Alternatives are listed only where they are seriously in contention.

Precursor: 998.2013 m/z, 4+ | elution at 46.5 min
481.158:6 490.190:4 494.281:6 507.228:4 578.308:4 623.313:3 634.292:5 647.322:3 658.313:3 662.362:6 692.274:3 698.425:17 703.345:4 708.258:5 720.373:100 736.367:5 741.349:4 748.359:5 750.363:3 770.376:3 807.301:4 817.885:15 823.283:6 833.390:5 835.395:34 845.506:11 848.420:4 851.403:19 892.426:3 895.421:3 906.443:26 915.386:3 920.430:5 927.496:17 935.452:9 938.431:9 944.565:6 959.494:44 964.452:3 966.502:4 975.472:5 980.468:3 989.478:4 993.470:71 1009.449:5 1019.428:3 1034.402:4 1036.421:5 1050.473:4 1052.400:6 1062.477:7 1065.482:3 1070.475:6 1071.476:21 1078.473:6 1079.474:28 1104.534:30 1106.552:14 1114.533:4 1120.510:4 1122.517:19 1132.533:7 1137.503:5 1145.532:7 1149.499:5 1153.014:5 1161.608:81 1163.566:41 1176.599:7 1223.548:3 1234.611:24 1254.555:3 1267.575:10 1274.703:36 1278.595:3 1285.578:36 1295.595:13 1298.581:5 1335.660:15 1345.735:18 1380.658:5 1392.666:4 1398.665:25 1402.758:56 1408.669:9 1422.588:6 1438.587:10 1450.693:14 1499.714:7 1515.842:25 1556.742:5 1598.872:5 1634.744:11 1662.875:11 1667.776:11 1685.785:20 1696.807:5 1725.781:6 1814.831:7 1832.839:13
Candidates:
1. YLGPFSGESPSYLTGEFPGDYGW[+31.9898]DTAGLSADPETFAR (85%)
Molecular formula: C181H249N41O62
Error: +4.2 ppm
Matched intensity: 49%
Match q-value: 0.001
Observed mass: 3988.776 Da
Matched peaks: 494.281 (y4+) | 623.313 (y5+) | 720.373 (y6+) | 835.395 (y7+) | 906.443 (y8+) | 993.470 (y9+) | 1106.552 (y10+) | 1163.566 (y11+) | 1234.611 (y12+) | 1335.660 (y13+) | 1450.693 (y14+) | 1725.781 (y16+) | 1079.474 (y20++) | 1153.014 (y21++) | 1634.744 (y30++) | 578.308 (b5+) | 851.403 (b8+) | 938.431 (b9+) | 1122.517 (b11+) | 1285.578 (b12+) | 1398.665 (b13+) | 1499.714 (b14+) | 1556.742 (b15+) | 1685.785 (b16+) | 1832.839 (b17+) | 703.345 (y6-NH3+) | 975.472 (y9-H2O+) | 1070.475 (y20-H2O++) | 647.322 (b6-H2O+) | 833.390 (b8-H2O+) | 920.430 (b9-H2O+) | 1267.575 (b12-H2O+) | 1380.658 (b13-H2O+) | 1667.776 (b16-H2O+) | 1814.831 (b17-H2O+)

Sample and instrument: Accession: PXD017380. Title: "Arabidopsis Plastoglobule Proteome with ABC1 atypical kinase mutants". Source organism: Arabidopsis thaliana. Experimental condition: strain: Col-0; time: 2.5 weeks growth; medium: soil, 16 hour photoperiod. Cleavage enzyme: trypsin. The data come from Q Exactive.